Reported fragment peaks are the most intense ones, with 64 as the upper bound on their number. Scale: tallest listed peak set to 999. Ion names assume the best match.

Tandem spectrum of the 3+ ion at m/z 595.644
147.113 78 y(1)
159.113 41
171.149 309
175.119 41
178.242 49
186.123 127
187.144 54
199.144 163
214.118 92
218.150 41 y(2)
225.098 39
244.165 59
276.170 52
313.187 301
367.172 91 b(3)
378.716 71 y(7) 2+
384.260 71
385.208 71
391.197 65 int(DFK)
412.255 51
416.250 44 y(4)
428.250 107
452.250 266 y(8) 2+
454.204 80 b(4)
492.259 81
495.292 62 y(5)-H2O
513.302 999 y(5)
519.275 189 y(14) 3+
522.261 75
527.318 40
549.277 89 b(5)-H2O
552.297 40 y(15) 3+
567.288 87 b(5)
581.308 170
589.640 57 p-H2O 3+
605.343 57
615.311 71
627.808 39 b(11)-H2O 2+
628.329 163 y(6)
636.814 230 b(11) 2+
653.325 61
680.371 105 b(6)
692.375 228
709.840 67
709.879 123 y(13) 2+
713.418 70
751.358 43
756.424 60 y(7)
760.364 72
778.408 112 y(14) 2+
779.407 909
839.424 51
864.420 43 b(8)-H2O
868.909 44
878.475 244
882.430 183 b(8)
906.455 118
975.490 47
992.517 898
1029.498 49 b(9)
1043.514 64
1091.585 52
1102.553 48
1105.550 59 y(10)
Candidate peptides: {"(+43.01)-SVHSLISDFKDPPTAK": 0.75, "other": 0.25}

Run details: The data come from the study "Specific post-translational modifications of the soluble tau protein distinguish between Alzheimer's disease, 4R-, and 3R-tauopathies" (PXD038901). The specimen is from Homo sapiens. Conditions of this sample: material: post mortem brain cortex. Protease used: trypsin. Precursors were fragmented using HCD; instrument: Orbitrap Fusion Lumos.